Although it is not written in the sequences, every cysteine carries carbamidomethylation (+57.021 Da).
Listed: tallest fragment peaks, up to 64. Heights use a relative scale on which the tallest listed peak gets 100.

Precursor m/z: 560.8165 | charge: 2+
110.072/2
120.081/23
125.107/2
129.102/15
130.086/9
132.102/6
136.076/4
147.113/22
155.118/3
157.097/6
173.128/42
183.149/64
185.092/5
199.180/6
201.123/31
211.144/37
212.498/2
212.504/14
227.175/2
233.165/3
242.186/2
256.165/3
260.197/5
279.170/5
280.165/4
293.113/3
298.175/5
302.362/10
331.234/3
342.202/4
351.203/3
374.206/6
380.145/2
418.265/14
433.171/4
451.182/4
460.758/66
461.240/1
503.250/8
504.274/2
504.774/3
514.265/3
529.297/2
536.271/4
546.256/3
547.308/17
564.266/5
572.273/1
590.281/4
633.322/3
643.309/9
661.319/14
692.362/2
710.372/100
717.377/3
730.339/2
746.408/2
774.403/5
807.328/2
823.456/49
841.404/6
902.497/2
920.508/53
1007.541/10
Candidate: ISPLYESAIK [0.99]
Mass error: +0.8 ppm | Backbone bonds with an ion: 9 of 9 | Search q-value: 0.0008 | Measured neutral mass: 1119.618 Da | Order taken from the database: none
Fragment matches:
110.072/2 [n/a]
120.081/23 [n/a]
125.107/2 [n/a]
129.102/15 [y1-H2O]
130.086/9 [y1-NH3]
132.102/6 [n/a]
136.076/4 [Imm-Y]
147.113/22 [y1]
155.118/3 [n/a]
157.097/6 [internal SP-CO]
173.128/42 [a2]
183.149/64 [internal PL-CO]
185.092/5 [internal SP]
199.180/6 [n/a]
201.123/31 [b2]
211.144/37 [internal PL]
212.498/2 [n/a]
212.504/14 [n/a]
227.175/2 [n/a]
233.165/3 [n/a]
242.186/2 [y2-H2O]
256.165/3 [n/a]
260.197/5 [y2]
279.170/5 [n/a]
280.165/4 [b3-H2O]
293.113/3 [internal YE]
298.175/5 [b3]
302.362/10 [n/a]
331.234/3 [y3]
342.202/4 [n/a]
351.203/3 [n/a]
374.206/6 [internal PLY]
380.145/2 [internal YES]
418.265/14 [y4]
433.171/4 [n/a]
451.182/4 [internal YESA]
460.758/66 [y8^2]
461.240/1 [internal SPLY]
503.250/8 [internal PLYE]
504.274/2 [y9^2]
504.774/3 [y9^2 iso1]
514.265/3 [n/a]
529.297/2 [y5-H2O]
536.271/4 [n/a]
546.256/3 [n/a]
547.308/17 [y5]
564.266/5 [n/a]
572.273/1 [n/a]
590.281/4 [internal PLYES]
633.322/3 [n/a]
643.309/9 [n/a]
661.319/14 [internal PLYESA]
692.362/2 [y6-H2O]
710.372/100 [y6]
717.377/3 [n/a]
730.339/2 [n/a]
746.408/2 [n/a]
774.403/5 [n/a]
807.328/2 [n/a]
823.456/49 [y7]
841.404/6 [n/a]
902.497/2 [y8-H2O]
920.508/53 [y8]
1007.541/10 [y9]

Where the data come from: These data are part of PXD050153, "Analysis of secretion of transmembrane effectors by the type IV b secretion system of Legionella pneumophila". Species: Legionella pneumophila. Cleaved with trypsin. The instrument in this experiment was Q Exactive; ions were fragmented by HCD.